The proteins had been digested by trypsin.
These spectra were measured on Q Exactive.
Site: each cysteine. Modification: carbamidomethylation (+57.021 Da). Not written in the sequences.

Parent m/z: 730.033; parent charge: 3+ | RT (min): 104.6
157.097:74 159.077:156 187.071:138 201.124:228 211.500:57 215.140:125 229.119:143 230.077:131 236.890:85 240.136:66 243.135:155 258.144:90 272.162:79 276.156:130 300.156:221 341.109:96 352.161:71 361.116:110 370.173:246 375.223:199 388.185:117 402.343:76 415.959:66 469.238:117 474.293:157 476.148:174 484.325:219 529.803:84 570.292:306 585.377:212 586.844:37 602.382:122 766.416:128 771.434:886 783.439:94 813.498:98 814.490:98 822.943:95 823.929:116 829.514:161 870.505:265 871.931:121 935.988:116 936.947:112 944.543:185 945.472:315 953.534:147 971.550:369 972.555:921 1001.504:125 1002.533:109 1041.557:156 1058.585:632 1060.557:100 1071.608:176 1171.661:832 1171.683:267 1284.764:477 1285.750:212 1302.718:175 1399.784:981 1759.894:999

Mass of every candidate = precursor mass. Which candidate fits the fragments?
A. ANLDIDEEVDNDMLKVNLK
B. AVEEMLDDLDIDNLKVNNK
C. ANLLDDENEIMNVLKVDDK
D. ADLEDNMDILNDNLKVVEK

The answer is D.

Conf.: 0.99
Peak labels: a_2 (159.077) | b_2 (187.071) | int(DL-CO) (201.124) | int(LE-CO) (215.140) | int(DL) (229.119) | int(DN) (230.077) | int(LE) (243.135) | y_2-H2O (258.144) | a_3 (272.162) | y_2 (276.156) | b_3 (300.156) | int(DNM) (361.116) | y_3 (375.223) | y_4 (474.293) | int(DNMD) (476.148) | y_9²⁺ (529.803) | y_5 (602.382) | y_14²⁺ (822.943) | y_7 (829.514) | y_15-NH3²⁺ (871.931) | y_8 (944.543) | y_17²⁺ (1001.504) | y_9-NH3 (1041.557) | y_9 (1058.585) | y_10 (1171.661) | y_11 (1284.764) | y_12 (1399.784) | y_15 (1759.894)